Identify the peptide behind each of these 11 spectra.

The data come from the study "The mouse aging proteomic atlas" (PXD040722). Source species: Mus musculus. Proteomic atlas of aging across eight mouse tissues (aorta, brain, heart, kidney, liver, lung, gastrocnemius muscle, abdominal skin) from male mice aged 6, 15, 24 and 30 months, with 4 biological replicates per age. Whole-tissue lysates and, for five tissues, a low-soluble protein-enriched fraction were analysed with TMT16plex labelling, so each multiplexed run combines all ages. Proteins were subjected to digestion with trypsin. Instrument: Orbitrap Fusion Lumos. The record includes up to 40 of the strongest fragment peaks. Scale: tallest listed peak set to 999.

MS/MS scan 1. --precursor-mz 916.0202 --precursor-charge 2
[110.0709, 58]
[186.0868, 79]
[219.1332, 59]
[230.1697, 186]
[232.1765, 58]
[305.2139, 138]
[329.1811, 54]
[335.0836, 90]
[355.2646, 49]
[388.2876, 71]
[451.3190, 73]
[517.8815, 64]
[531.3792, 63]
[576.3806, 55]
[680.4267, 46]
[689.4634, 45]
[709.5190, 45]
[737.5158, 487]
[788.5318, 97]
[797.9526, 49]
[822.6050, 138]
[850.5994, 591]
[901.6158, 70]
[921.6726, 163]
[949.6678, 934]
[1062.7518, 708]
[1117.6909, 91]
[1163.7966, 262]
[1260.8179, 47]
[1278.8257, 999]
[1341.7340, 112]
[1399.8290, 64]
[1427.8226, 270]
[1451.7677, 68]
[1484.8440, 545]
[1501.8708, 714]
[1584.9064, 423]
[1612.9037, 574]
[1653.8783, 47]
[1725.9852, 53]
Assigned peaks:
y2 +LS	219.1332
b1 +[+304.2071]-K[+304.2071]	737.5158
b2 +I	850.5994
b3 +V	949.6678
b4 +I	1062.7518
b5 +T	1163.7966
b6 +D	1278.8257
b7 +C[+45.9877]	1427.8226
b8 +G	1484.8440
b9 +Q	1612.9037
b10 +L	1725.9852
y3-H2O	329.1811
b6-H2O	1260.8179
b9-H2O(2+)	797.9526
a1	709.5190
a2	822.6050
a3	921.6726
a7	1399.8290
a9	1584.9064
int GQ	186.0868
int C[+45.9877]GQ	335.0836
tag ion	305.2139
Candidate: [+304.2071]-K[+304.2071]IVITDC[+45.9877]GQLS
Match probability: 90%
Protein match: Peptidyl-prolyl cis-trans isomerase F, mitochondrial (Ppif, Q99KR7) | Taxon: Mus musculus

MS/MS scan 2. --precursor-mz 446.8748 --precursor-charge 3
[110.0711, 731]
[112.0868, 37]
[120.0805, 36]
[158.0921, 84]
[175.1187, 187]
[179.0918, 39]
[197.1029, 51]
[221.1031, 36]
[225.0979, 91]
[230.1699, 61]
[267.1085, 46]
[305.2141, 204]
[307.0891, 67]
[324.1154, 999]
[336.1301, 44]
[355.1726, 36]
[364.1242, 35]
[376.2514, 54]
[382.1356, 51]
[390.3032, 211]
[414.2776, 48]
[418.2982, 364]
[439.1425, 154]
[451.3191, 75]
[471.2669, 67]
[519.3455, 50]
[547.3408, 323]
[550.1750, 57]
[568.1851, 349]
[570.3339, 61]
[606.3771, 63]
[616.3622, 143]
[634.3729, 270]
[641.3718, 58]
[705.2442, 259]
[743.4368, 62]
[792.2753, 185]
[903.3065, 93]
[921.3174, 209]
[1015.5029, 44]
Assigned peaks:
y1 +R	175.1187
y2 +C[+45.9877]	324.1154
y3 +D	439.1425
y4 +E	568.1851
y5 +H	705.2442
y6 +S	792.2753
y7 +E	921.3174
b1 +[+304.2071]-I	418.2982
b2 +E	547.3408
b3 +S	634.3729
b6 +HED	1015.5029
y1-NH3	158.0921
y2-NH3	307.0891
y4-H2O	550.1750
y7-H2O	903.3065
b3-H2O	616.3622
a1	390.3032
a2	519.3455
a3	606.3771
int SH-CO	197.1029
int SH	225.0979
int HE	267.1085
int HED-H2O	364.1242
int HED	382.1356
immonium H	110.0711
immonium R-NH3	112.0868
tag ion	305.2141
Candidate: [+304.2071]-IESHEDC[+45.9877]R
Match probability: 90%
Protein match: Rho guanine nucleotide exchange factor 26 (Arhgef26, D3YYY8) | Taxon: Mus musculus

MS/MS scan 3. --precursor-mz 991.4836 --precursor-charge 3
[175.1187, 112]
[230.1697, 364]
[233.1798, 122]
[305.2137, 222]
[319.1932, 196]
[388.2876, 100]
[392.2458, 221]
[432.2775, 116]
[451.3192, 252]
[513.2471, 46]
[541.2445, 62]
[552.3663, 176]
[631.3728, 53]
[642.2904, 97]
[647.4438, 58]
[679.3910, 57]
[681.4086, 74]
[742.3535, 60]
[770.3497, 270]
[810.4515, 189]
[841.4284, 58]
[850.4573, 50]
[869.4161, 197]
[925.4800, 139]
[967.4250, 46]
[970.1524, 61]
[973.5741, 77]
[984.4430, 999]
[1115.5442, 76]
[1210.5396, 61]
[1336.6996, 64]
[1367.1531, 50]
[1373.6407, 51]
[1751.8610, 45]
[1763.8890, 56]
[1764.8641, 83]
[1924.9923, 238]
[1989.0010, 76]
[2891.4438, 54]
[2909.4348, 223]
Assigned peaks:
y1 +K[+304.2071]	451.3192
y2 +T	552.3663
y3 +E	681.4086
y4 +E	810.4515
y5 +D	925.4800
y6(2+) +K[+304.2071]	679.3910
y11	1989.0010
b1 +[+304.2071]-S	392.2458
b2 +C[+45.9877]	541.2445
b3 +T	642.2904
b4 +Q	770.3497
b5 +V	869.4161
b6 +D	984.4430
b8 +PE	1210.5396
y11-CH4SO	1924.9923
b6-NH3	967.4250
a2	513.2471
a4	742.3535
p-CH4SO(3+)	970.1524
tag ion	305.2137
Candidate: [+304.2071]-SC[+45.9877]TQVDPEM[+15.9949]EEK[+304.2071]DEETK[+304.2071]
Match probability: 90%
Protein match: Fibronectin type-III domain-containing protein 3A (Fndc3a, Q8BX90) | Taxon: Mus musculus

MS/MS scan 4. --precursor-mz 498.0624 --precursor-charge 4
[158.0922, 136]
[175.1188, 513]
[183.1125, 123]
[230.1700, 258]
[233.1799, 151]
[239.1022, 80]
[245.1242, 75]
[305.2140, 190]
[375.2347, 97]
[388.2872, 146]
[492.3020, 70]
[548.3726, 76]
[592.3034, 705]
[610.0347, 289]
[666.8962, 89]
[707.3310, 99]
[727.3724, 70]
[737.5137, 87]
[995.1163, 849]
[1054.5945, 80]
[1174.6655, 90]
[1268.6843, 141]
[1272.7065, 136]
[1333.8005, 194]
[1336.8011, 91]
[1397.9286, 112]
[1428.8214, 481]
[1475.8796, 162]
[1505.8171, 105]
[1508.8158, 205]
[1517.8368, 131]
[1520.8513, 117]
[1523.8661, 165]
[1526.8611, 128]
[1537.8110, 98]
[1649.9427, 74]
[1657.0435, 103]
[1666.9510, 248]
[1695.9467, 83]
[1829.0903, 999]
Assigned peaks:
y1 +R	175.1188
y6	592.3034
y7 +D	707.3310
b1 +(+304.21)-K(+304.21)	737.5137
b4 +IK(+304.21)D	1397.9286
b7 +STA	1657.0435
y1-NH3	158.0922
y2-NH3	245.1242
p(2+)	995.1163
tag ion	305.2140
Candidate: (+304.21)-K(+304.21)IK(+304.21)DSTAASR
Match probability: 99%
Explained intensity: 36% | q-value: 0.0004 | Protein match: Phosphatidylinositol-binding clathrin assembly protein (Picalm, Q7M6Y3) | Taxon: Mus musculus

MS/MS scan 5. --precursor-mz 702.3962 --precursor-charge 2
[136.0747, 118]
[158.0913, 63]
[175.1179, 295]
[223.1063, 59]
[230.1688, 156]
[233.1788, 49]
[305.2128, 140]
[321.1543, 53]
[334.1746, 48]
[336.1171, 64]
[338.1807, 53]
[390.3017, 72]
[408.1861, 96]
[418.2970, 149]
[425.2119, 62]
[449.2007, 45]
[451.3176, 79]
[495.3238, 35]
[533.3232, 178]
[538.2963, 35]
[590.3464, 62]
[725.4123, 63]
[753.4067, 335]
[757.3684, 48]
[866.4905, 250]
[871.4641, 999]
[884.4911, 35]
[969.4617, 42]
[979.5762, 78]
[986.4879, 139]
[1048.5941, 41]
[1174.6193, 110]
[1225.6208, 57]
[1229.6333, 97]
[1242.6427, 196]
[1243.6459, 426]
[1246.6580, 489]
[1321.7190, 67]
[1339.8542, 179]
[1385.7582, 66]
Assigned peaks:
y1 +R	175.1179
y2 +Y	338.1807
y3 +S	425.2119
y4 +I	538.2963
y7 +GYI	871.4641
y8 +D	986.4879
b1 +(+304.21)-I	418.2970
b2 +D	533.3232
b3 +G	590.3464
b4 +Y	753.4067
b5 +I	866.4905
b6 +I	979.5762
y1-NH3	158.0913
y2-NH3	321.1543
y3-NH3	408.1861
y8-NH3	969.4617
b7-H2O	1048.5941
a1	390.3017
a4	725.4123
int GYI	334.1746
int DGY	336.1171
int DGYI	449.2007
immonium Y	136.0747
tag ion	305.2128
Candidate: (+304.21)-IDGYIISYR
Match probability: 99%
Explained intensity: 62% | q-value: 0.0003 | Protein match: Titin (Ttn, A2ASS6) | Taxon: Mus musculus

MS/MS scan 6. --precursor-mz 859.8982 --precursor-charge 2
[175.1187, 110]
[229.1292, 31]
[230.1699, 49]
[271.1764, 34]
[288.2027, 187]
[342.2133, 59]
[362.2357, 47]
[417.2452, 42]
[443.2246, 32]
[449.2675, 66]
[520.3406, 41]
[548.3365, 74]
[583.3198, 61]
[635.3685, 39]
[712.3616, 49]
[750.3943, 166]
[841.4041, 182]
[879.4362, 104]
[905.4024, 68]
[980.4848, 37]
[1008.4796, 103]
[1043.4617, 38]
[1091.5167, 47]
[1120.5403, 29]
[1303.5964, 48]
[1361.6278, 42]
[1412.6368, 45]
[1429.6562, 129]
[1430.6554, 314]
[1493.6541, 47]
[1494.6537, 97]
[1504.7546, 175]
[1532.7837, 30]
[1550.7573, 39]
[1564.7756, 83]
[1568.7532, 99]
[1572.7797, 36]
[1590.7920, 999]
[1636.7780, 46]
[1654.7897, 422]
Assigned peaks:
y1 +R	175.1187
y2 +L	288.2027
y3 +E	417.2452
b1 +(+304.21)-G	362.2357
b2 +S	449.2675
b3 +V	548.3365
b4 +S	635.3685
b5 +D	750.3943
b6 +E	879.4362
b7 +E	1008.4796
y2-NH3	271.1764
y7-CH4SO	905.4024
b8-CH4SO	1091.5167
a3	520.3406
a7	980.4848
Candidate: (+304.21)-GSVSDEEM(+15.99)M(+15.99)ELR
Match probability: 99%
Explained intensity: 27% | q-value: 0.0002 | Protein match: Plastin-2 (Lcp1, Q61233) | Taxon: Mus musculus

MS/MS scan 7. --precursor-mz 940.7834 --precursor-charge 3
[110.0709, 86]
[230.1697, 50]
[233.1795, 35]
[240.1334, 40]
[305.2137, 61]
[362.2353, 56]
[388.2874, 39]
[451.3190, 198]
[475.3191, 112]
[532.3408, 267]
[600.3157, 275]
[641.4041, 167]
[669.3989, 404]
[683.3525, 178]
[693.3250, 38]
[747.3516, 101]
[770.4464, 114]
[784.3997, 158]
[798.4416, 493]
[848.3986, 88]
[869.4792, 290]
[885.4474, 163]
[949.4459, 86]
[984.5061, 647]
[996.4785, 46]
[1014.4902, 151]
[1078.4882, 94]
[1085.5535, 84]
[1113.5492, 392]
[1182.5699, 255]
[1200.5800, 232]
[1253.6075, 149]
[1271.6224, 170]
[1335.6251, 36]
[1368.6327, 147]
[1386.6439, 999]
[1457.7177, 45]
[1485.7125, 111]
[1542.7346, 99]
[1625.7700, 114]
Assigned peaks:
y1 +K[+304.2071]	451.3190
y2 +C[+45.9877]	600.3157
y3 +M[+15.9949]	747.3516
y4 +T	848.3986
y5 +T	949.4459
y6 +E	1078.4882
y9 +GTV	1335.6251
b1 +[+304.2071]-G	362.2353
b2 +L	475.3191
b3 +G	532.3408
b4 +H	669.3989
b5 +E	798.4416
b6 +A	869.4792
b7 +D	984.5061
b8 +E	1113.5492
b9 +S	1200.5800
b10 +A	1271.6224
b11 +D	1386.6439
b12 +V	1485.7125
b13 +G	1542.7346
y3-CH4SO	683.3525
y4-CH4SO	784.3997
y5-CH4SO	885.4474
y6-CH4SO	1014.4902
b9-H2O	1182.5699
b10-H2O	1253.6075
b11-H2O	1368.6327
b14-H2O	1625.7700
a4	641.4041
a5	770.4464
a8	1085.5535
a12	1457.7177
immonium H	110.0709
tag ion	305.2137
Candidate: [+304.2071]-GLGHEADESADVGTVETTM[+15.9949]C[+45.9877]K[+304.2071]
Match probability: 90%
Protein match: Interferon gamma inducible protein 47 (Ifi47, Q99M59) | Taxon: Mus musculus

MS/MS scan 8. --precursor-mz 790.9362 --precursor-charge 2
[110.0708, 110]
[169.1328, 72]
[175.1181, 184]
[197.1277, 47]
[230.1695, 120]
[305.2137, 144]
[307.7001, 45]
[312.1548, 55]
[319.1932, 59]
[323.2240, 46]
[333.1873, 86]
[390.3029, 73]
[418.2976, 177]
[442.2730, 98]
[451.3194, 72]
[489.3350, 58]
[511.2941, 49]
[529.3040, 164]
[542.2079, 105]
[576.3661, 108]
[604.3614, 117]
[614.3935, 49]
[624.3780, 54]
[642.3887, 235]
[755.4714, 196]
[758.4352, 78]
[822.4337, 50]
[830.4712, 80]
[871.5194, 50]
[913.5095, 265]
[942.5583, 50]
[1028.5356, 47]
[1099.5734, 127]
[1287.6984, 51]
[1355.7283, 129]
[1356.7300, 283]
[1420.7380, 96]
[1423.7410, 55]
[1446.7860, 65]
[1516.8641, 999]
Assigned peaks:
y1 +R	175.1181
y3 +SA	333.1873
y8	830.4712
b1 +(+304.21)-L	418.2976
b2 +A	489.3350
b3 +D	604.3614
b5 +M(+15.99)A	822.4337
y9-CH4SO	913.5095
y10-CH4SO	1028.5356
y11-CH4SO	1099.5734
b5-CH4SO	758.4352
b6-CH4SO	871.5194
b7-CH4SO	942.5583
a1	390.3029
a3	576.3661
tag ion	305.2137
Candidate: (+304.21)-LADM(+15.99)ALALESAR
Match probability: 99%
Explained intensity: 34% | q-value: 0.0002 | Protein match: Short-chain specific acyl-CoA dehydrogenase, mitochondrial (Acads, Q07417) | Taxon: Mus musculus

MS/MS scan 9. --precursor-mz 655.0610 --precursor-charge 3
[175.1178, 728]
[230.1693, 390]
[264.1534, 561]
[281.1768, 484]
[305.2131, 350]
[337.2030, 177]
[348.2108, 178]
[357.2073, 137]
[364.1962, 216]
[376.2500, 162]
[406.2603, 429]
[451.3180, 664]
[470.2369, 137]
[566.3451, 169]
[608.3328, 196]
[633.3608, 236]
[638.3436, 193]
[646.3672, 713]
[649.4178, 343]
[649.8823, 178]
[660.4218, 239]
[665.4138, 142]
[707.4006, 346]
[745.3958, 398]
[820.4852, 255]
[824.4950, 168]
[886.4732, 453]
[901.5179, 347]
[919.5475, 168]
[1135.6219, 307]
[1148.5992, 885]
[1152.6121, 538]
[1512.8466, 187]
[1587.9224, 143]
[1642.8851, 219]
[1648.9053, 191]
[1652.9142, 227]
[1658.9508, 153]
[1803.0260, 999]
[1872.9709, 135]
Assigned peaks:
y1 +K(+304.21)	451.3180
y2 +D	566.3451
y3 +V	665.4138
y8	1587.9224
b1 +(+304.21)-A	376.2500
b3 +FD	638.3436
b6(2+) +EVK(+304.21)	649.8823
b8 +VD	1512.8466
tag ion	305.2131
Candidate: (+304.21)-AFDEVK(+304.21)VDK(+304.21)
Match probability: 90%
Explained intensity: 17% | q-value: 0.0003 | Protein match: Pleckstrin homology domain-containing family O member 2 (Plekho2, Q8K124) | Taxon: Mus musculus

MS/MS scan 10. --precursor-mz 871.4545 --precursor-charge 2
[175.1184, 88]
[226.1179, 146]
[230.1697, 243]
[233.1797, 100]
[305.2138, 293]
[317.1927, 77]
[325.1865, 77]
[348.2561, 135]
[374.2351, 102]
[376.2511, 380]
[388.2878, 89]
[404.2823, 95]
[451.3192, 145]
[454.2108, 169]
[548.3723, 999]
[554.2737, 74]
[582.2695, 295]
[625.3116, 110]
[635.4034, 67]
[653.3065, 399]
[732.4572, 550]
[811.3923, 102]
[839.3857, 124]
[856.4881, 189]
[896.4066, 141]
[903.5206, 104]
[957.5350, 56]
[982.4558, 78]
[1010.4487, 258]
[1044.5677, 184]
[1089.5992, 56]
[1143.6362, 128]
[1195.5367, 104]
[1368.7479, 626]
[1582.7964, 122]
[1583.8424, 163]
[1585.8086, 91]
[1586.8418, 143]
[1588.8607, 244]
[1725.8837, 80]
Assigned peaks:
y1 +K[+304.2071]	451.3192
y2 +P	548.3723
y3 +S	635.4034
y4 +P	732.4572
y6 +GN	903.5206
y7 +W	1089.5992
b1 +[+304.2071]-C[+45.9877]	454.2108
b2 +Q	582.2695
b3 +A	653.3065
b4 +W	839.3857
b5 +G	896.4066
b6 +N	1010.4487
a2	554.2737
a3	625.3116
a4	811.3923
a6	982.4558
tag ion	305.2138
Candidate: [+304.2071]-C[+45.9877]QAWGNPSPK[+304.2071]
Match probability: 90%
Protein match: Intercellular adhesion molecule 1 (Icam1, P13597) | Taxon: Mus musculus

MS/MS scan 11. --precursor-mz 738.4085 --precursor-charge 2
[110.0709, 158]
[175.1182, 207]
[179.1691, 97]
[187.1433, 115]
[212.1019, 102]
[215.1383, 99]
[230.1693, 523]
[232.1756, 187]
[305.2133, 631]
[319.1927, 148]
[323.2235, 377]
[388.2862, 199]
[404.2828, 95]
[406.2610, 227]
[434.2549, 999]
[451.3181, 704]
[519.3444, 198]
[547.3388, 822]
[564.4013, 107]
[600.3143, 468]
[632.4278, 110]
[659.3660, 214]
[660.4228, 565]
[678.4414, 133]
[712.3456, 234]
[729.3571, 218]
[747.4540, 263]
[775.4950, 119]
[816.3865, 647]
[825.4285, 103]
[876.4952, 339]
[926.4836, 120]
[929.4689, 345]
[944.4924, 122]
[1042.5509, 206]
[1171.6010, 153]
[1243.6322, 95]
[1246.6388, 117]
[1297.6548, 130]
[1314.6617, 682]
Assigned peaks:
y1 +K[+304.2071]	451.3181
y2 +C[+45.9877]	600.3143
y3 +E	729.3571
y4 +S	816.3865
y5 +I	929.4689
y6 +I	1042.5509
b1 +[+304.2071]-E	434.2549
b2 +I	547.3388
b3 +I	660.4228
b4 +S	747.4540
b5 +E	876.4952
a1	406.2610
a2	519.3444
a3	632.4278
tag ion	305.2133
Candidate: [+304.2071]-EIISEC[+45.9877]K[+304.2071]
Match probability: 90%
Protein match: Ubiquitin-associated and SH3 domain-containing protein B (Ubash3b, Q8BGG7) | Taxon: Mus musculus